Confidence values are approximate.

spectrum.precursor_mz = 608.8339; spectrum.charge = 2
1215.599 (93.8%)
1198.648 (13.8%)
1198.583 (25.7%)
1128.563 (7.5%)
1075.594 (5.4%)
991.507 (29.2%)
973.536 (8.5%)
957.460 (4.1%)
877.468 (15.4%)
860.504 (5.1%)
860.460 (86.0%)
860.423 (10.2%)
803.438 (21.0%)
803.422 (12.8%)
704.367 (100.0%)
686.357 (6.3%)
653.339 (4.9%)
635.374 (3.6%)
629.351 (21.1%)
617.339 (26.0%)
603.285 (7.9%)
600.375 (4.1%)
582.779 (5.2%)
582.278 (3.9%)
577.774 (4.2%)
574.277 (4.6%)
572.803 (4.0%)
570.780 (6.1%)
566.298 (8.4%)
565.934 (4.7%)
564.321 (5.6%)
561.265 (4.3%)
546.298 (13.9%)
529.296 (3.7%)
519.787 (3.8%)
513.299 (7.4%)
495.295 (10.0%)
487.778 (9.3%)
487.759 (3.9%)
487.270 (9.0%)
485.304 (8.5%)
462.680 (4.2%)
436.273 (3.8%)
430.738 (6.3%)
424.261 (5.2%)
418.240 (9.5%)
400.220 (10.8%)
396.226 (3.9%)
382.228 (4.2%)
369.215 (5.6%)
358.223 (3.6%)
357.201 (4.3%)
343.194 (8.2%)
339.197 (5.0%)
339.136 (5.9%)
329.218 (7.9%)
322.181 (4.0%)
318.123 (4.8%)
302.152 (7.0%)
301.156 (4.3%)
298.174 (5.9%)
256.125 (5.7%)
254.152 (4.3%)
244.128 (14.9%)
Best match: AATLGVSAQSVGR 0.99
Modifications: none
Chemical formula: C50H89N17O18
Theoretical neutral mass: 1215.6571 Da
Error: -3.2 ppm
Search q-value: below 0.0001
Source protein: Cation/multidrug efflux pump, AcrB family (acrB3, A0A0H3C7I8)
Position in protein: 723-735
Organism: Caulobacter vibrioides
Interpreted peaks: 418.240 [y4], 546.298 [y5], 617.339 [y6], 704.367 [y7], 803.438 [y8], 860.460 [y9], 430.738 [y9^2], 973.536 [y10], 487.270 [y10^2], 244.128 [b3], 513.299 [b6], 686.357 [y7-18], 529.296 [y11-17^2], 564.321 [y12-18^2], 339.197 [b4-18], 396.226 [b5-18], 495.295 [b6-18], 485.304 [a6], 343.194 [internal ATLG]
Likely co-fragmented peptide: SHNTFGHLFR/2 at m/z 608.30, with 629.351 [y5], 877.468 [y7], 991.507 [y8], 1128.563 [y9]

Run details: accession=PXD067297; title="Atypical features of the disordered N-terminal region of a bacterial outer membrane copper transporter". The specimen is from Caulobacter vibrioides NA1000. Experimental condition: strain: NA1000; medium: PYE. For digestion, trypsin was used. MS used: timsTOF Pro.